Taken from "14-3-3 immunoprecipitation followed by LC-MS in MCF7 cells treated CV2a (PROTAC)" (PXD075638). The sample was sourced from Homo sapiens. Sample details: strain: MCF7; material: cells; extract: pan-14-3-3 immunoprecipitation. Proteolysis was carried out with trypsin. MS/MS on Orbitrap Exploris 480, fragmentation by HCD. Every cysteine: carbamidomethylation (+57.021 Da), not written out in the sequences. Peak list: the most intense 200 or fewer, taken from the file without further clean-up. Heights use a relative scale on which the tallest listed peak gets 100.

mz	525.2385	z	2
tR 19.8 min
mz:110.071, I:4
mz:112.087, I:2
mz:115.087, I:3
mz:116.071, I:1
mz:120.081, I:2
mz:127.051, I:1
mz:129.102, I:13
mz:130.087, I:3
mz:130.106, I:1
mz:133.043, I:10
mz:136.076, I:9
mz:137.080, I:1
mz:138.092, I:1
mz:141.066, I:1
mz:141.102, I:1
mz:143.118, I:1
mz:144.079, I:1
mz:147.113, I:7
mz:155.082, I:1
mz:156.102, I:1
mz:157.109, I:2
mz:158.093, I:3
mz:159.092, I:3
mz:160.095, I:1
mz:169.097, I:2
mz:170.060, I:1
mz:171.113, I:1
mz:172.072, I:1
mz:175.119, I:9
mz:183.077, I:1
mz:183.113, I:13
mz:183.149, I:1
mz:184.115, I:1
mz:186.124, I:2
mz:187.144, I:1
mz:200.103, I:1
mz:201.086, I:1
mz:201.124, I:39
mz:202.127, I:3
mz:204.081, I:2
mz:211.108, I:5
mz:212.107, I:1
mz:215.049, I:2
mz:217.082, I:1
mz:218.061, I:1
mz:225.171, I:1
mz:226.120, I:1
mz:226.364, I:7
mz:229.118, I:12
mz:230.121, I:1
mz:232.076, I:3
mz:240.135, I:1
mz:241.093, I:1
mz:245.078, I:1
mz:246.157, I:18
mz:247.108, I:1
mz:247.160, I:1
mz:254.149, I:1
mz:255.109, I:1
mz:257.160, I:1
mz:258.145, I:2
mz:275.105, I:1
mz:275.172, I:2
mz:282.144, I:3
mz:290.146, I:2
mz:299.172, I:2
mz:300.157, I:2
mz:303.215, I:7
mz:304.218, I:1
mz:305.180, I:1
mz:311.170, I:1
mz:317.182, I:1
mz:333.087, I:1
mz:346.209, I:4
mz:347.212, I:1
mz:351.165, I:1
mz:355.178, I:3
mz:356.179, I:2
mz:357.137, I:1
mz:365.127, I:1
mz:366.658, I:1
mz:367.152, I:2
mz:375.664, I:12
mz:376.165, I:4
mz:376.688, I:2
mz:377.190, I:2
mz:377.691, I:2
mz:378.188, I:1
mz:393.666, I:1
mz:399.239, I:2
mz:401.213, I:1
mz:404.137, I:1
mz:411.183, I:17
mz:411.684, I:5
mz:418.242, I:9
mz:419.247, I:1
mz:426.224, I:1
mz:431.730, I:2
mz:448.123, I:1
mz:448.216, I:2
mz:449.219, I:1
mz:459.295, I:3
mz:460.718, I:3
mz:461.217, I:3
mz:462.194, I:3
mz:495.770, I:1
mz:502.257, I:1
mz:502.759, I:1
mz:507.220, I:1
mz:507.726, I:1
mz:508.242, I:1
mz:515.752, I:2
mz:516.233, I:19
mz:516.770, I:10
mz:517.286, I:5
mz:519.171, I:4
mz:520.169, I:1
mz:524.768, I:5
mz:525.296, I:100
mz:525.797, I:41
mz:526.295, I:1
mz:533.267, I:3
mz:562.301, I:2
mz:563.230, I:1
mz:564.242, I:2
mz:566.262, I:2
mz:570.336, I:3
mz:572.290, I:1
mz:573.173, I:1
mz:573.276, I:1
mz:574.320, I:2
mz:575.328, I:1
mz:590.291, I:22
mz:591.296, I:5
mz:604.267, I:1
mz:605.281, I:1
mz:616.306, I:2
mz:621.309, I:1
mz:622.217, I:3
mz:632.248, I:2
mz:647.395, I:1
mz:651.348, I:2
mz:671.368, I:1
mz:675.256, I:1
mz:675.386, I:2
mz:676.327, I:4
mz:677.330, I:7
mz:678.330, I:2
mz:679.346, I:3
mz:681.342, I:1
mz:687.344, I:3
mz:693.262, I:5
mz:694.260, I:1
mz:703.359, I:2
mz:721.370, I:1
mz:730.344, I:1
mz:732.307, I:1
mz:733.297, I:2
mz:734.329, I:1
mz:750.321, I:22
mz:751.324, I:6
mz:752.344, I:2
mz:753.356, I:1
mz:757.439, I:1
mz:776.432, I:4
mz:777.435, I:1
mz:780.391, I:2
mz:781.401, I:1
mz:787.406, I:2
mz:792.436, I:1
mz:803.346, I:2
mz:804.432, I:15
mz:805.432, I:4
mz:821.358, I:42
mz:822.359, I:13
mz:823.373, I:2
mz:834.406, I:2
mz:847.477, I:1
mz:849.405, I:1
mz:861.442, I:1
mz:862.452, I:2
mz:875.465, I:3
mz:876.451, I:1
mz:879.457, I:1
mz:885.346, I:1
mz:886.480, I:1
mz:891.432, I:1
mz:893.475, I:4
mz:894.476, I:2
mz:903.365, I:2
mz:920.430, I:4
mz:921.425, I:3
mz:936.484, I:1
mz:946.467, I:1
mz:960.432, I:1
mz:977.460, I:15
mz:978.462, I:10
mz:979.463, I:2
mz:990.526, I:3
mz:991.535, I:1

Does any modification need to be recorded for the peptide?
No, none to report.

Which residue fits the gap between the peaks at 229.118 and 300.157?
Gap: 71.039 | Match: alanine (A) | Residue mass: 71.037

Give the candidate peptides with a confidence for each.
EVACGDDRK, probability 0.99

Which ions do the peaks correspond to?
112.09 is imm R-NH3, 129.10 is y1-H2O, 130.09 is y1-NH3, 130.11 is y1-H2O M+1, 133.04 is imm C(cam), 143.12 is VA-CO internal, 147.11 is y1, 171.11 is VA internal, 201.12 is a2, 202.13 is a2 M+1, 204.08 is AC-CO internal, 211.11 is b2-H2O, 218.06 is CG internal, 229.12 is b2, 230.12 is b2 M+1, 232.08 is AC internal, 282.14 is b3-H2O, 300.16 is b3, 303.22 is y2, 304.22 is y2 M+1, 333.09 is CGD internal, 366.66 is y6-H2O++, 367.15 is y6-NH3++, 375.66 is y6++, 376.17 is y6++ M+1, 401.21 is y3-NH3, 411.18 is y7++, 411.68 is y7++ M+1, 418.24 is y3, 419.25 is y3 M+1, 460.72 is y8++, 461.22 is y8++ M+1, 516.23 is prec-H2O++, 533.27 is y4, 590.29 is y5, 591.30 is y5 M+1, 732.31 is y6-H2O, 733.30 is y6-NH3, 750.32 is y6, 751.32 is y6 M+1, 803.35 is y7-H2O, 821.36 is y7, 822.36 is y7 M+1, 885.35 is b8-H2O, 903.37 is b8, 920.43 is y8

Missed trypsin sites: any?
It contains 1, located after R8.